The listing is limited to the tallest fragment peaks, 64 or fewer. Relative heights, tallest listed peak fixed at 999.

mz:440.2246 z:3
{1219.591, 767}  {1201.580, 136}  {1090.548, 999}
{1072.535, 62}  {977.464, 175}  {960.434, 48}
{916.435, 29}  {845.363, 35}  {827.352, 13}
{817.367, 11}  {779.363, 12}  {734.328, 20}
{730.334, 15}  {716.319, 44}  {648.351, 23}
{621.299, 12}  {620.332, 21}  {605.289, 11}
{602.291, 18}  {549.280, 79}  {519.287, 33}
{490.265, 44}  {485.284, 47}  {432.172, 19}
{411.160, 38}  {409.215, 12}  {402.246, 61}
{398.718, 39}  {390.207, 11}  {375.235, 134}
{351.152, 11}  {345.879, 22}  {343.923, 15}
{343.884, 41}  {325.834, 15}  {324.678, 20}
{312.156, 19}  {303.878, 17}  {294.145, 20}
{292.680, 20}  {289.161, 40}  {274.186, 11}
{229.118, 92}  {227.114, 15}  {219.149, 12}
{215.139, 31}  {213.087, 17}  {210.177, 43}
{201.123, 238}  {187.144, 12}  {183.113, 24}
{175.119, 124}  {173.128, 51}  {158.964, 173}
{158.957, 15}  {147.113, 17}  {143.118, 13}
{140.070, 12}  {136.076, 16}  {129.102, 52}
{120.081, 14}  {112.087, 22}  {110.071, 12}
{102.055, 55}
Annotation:
175.119	y1
274.186	y2
375.235	y3
490.265	y4
605.289	y5
734.328	y6
977.464	y8
1090.548	y9
1219.591	y10
229.118	b2
294.145	y5-H2O 2+
716.319	y6-H2O
960.434	y8-NH3
1072.535	y9-H2O
1201.580	y10-H2O
201.123	a2
102.055	Imm-E
112.087	Imm-R-NH3
Proposed peptide: VEISREDDTVR
Probability correct: 99%
Lower-ranked matches: nothing close
PTMs: none | Matched intensity: 70% | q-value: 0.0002 | Organism: Candidatus Nitrosocaldus | Measured neutral mass: 1317.652 Da | Residues the ladder does not order: S4-R5

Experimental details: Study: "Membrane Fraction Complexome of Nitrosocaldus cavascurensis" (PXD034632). The sample originates from Candidatus Nitrosocaldus cavascurensis. Conditions of this sample: material: cell membrane fraction; medium: freshwater medium with 1 mM ammonium chloride and 1 mM pyruvate; setting: bioreactor batch culture at 68 °C, pH 7.0; extract: n-dodecyl-beta-D-maltoside solubilized membrane proteins, blue-native PAGE gel bands. Enzymatic digestion was performed using trypsin. Recorded on Q Exactive HF. Fragment peaks have been charge-reduced to 1+ wherever their charge could be determined.